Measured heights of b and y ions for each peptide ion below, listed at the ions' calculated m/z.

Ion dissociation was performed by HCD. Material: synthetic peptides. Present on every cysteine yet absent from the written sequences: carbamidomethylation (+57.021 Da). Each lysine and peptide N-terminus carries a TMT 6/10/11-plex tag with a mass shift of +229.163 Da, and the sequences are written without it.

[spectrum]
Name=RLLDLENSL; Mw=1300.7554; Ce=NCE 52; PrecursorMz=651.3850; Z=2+
mz[132.102]=20 [y1]
mz[219.134]=10 [y2]
mz[364.237]=100 [b4++]
mz[386.271]=23 [b1]
mz[420.779]=3 [b5++]
mz[485.300]=4 [b6++]
mz[499.355]=6 [b2]
mz[612.439]=9 [b3]
mz[727.466]=32 [b4]
mz[840.550]=3 [b5]
mz[969.593]=2 [b6]

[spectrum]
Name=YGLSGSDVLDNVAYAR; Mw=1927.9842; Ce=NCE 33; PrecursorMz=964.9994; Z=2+
mz[175.119]=25 [y1]
mz[246.156]=5 [y2]
mz[393.234]=30 [b1]
mz[409.219]=7 [y3]
mz[450.255]=23 [b2]
mz[480.257]=8 [y4]
mz[563.339]=31 [b3]
mz[579.325]=5 [y5]
mz[650.371]=17 [b4]
mz[693.368]=100 [y6]
mz[707.393]=5 [b5]
mz[794.425]=5 [b6]
mz[808.395]=8 [y7]
mz[909.452]=54 [b7]
mz[921.479]=12 [y8]
mz[1008.520]=21 [b8]
mz[1020.547]=43 [y9]
mz[1121.604]=9 [b9]
mz[1135.574]=5 [y10]
mz[1222.606]=6 [y11]
mz[1236.631]=48 [b10]
mz[1279.628]=14 [y12]
mz[1350.674]=10 [b11]
mz[1366.660]=23 [y13]
mz[1449.742]=6 [b12]
mz[1479.744]=7 [y14]
mz[1520.779]=6 [b13]
mz[1536.765]=21 [y15]
mz[1754.880]=4 [b15]

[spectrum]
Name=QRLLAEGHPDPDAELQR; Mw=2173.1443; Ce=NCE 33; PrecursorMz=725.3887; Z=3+
mz[175.119]=44 [y1]
mz[257.669]=3 [b2++]
mz[303.178]=3 [y2]
mz[358.229]=4 [b1]
mz[366.188]=4 [y6++]
mz[370.753]=3 [b4++]
mz[406.271]=4 [b5++]
mz[414.714]=6 [y7++]
mz[416.262]=16 [y3]
mz[470.793]=13 [b6++]
mz[499.303]=16 [b7++]
mz[514.330]=6 [b2]
mz[545.304]=6 [y4]
mz[567.833]=20 [b8++]
mz[616.341]=57 [y5]
mz[627.414]=3 [b3]
mz[673.873]=20 [b10++]
mz[731.368]=11 [y6]
mz[779.912]=4 [b12++]
mz[811.535]=4 [b5]
mz[828.421]=100 [y7]
mz[879.952]=4 [b14++]
mz[940.578]=15 [b6]
mz[943.448]=8 [y8]
mz[997.599]=31 [b7]
mz[1040.501]=22 [y9]
mz[1134.658]=11 [b8]

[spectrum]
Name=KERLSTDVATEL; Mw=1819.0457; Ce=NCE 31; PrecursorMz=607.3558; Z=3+
mz[132.102]=19 [y1]
mz[261.145]=7 [y2]
mz[362.192]=8 [y3]
mz[644.885]=49 [b7++]
mz[694.419]=44 [b8++]
mz[729.938]=100 [b9++]
mz[780.461]=54 [b10++]
mz[844.983]=48 [b11++]

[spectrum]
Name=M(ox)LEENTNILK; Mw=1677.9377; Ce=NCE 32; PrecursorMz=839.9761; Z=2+
mz[376.276]=100 [y1]
mz[377.206]=26 [b1]
mz[489.360]=65 [y2]
mz[490.290]=8 [b2]
mz[602.444]=19 [y3]
mz[619.332]=11 [b3]
mz[716.487]=22 [y4]
mz[748.375]=9 [b4]
mz[817.534]=21 [y5]
mz[862.418]=5 [b5]
mz[931.577]=26 [y6]
mz[963.465]=5 [b6]
mz[1060.620]=23 [y7]
mz[1077.508]=13 [b7]
mz[1189.663]=23 [y8]
mz[1302.747]=25 [y9]

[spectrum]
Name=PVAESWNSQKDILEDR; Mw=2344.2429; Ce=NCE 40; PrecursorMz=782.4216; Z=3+
mz[175.119]=100 [y1]
mz[290.146]=48 [y2]
mz[327.223]=4 [b1]
mz[419.188]=8 [y3]
mz[426.291]=36 [b2]
mz[497.328]=25 [b3]
mz[532.273]=20 [y4]
mz[559.324]=2 [y7++]
mz[626.371]=34 [b4]
mz[645.357]=51 [y5]
mz[713.403]=26 [b5]
mz[723.891]=2 [y10++]
mz[760.384]=9 [y6]
mz[793.441]=2 [b10++]
mz[850.954]=17 [b11++]
mz[860.447]=3 [y12++]
mz[899.482]=5 [b6]
mz[907.496]=2 [b12++]
mz[960.487]=3 [y14++]
mz[1013.525]=5 [b7]
mz[1086.073]=3 [b15++]
mz[1100.557]=2 [b8]
mz[1117.641]=2 [y7]
mz[1228.616]=2 [b9]

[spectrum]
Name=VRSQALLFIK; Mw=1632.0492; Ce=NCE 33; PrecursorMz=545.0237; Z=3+
mz[243.174]=5 [b2++]
mz[245.184]=4 [y2++]
mz[286.690]=5 [b3++]
mz[318.718]=4 [y3++]
mz[329.239]=2 [b1]
mz[350.719]=6 [b4++]
mz[376.276]=75 [y1]
mz[386.237]=20 [b5++]
mz[442.779]=65 [b6++]
mz[489.360]=69 [y2]
mz[499.321]=100 [b7++]
mz[572.372]=5 [b3]
mz[572.856]=71 [b8++]
mz[629.398]=19 [b9++]
mz[636.428]=84 [y3]
mz[652.916]=2 [y9++]
mz[749.512]=28 [y4]
mz[771.467]=6 [b5]
mz[862.596]=5 [y5]
mz[884.552]=12 [b6]
mz[933.633]=2 [y6]
mz[997.636]=11 [b7]
mz[1061.692]=1 [y7]
mz[1144.704]=5 [b8]

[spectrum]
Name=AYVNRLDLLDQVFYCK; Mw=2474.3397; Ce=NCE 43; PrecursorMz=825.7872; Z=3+
mz[301.207]=45 [b1]
mz[376.276]=98 [y1]
mz[417.245]=24 [b5++]
mz[464.271]=51 [b2]
mz[531.301]=100 [b7++]
mz[536.306]=71 [y2]
mz[563.339]=39 [b3]
mz[587.843]=10 [b8++]
mz[644.385]=8 [b9++]
mz[677.382]=21 [b4]
mz[699.370]=46 [y3]
mz[701.898]=92 [b10++]
mz[765.927]=39 [b11++]
mz[815.462]=10 [b12++]
mz[833.483]=6 [b5]
mz[846.438]=36 [y4]
mz[945.507]=11 [y5]
mz[1061.594]=13 [b7]
mz[1073.565]=7 [y6]
mz[1174.678]=4 [b8]
mz[1402.789]=12 [b10]

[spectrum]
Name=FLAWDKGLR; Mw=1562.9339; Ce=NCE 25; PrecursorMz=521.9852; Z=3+
mz[175.119]=17 [y1]
mz[351.745]=100 [y4++]
mz[377.239]=3 [b1]
mz[409.258]=2 [y5++]
mz[490.323]=3 [b2]
mz[502.298]=1 [y6++]
mz[561.360]=6 [b3]
mz[594.359]=5 [y8++]
mz[610.366]=6 [b6++]
mz[638.876]=8 [b7++]
mz[695.418]=25 [b8++]
mz[747.439]=1 [b4]
mz[862.466]=31 [b5]

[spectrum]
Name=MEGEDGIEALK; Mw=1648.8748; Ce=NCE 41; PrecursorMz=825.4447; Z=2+
mz[361.211]=57 [b1]
mz[376.276]=90 [y1]
mz[489.360]=37 [y2]
mz[490.253]=56 [b2]
mz[547.275]=22 [b3]
mz[560.397]=47 [y3]
mz[676.317]=30 [b4]
mz[689.440]=31 [y4]
mz[791.344]=100 [b5]
mz[802.524]=5 [y5]
mz[848.366]=75 [b6]
mz[859.545]=40 [y6]
mz[961.450]=32 [b7]
mz[974.572]=12 [y7]
mz[1090.492]=51 [b8]
mz[1103.615]=2 [y8]
mz[1160.636]=9 [y9]
mz[1161.530]=25 [b9]
mz[1274.614]=8 [b10]
mz[1289.679]=6 [y10]

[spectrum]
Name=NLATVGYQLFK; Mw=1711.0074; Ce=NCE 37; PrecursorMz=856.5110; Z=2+
mz[344.213]=100 [b1]
mz[376.276]=71 [y1]
mz[457.297]=64 [b2]
mz[523.344]=51 [y2]
mz[528.334]=61 [b3]
mz[629.382]=52 [b4]
mz[636.428]=27 [y3]
mz[728.450]=23 [b5]
mz[764.487]=15 [y4]
mz[785.472]=24 [b6]
mz[927.550]=8 [y5]
mz[948.535]=12 [b7]
mz[984.572]=31 [y6]
mz[1076.594]=14 [b8]
mz[1083.640]=11 [y7]
mz[1184.688]=12 [y8]
mz[1189.678]=7 [b9]
mz[1255.725]=11 [y9]
mz[1336.746]=3 [b10]
mz[1368.809]=4 [y10]

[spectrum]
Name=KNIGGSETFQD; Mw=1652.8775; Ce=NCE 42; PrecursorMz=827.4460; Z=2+
mz[134.045]=20 [y1]
mz[262.103]=13 [y2]
mz[464.803]=45 [b5++]
mz[508.319]=66 [b6++]
mz[572.840]=100 [b7++]
mz[587.428]=35 [b1]
mz[623.364]=23 [b8++]
mz[701.471]=41 [b2]
mz[814.555]=12 [b3]
mz[871.577]=9 [b4]
mz[928.598]=9 [b5]
mz[1015.630]=12 [b6]
mz[1144.673]=13 [b7]
mz[1245.720]=4 [b8]

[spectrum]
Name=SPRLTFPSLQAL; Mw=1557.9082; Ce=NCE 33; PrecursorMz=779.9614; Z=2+
mz[132.102]=5 [y1]
mz[203.139]=4 [y2]
mz[317.202]=7 [b1]
mz[331.198]=4 [y3]
mz[444.282]=1 [y4]
mz[466.282]=3 [b6++]
mz[514.808]=3 [b7++]
mz[558.324]=9 [b8++]
mz[570.356]=1 [b3]
mz[614.866]=17 [b9++]
mz[628.366]=6 [y6]
mz[678.896]=100 [b10++]
mz[714.414]=51 [b11++]
mz[775.435]=2 [y7]
mz[784.488]=2 [b5]
mz[931.556]=6 [b6]
mz[1115.641]=3 [b8]
mz[1228.725]=7 [b9]
mz[1242.720]=4 [y11]
mz[1356.784]=3 [b10]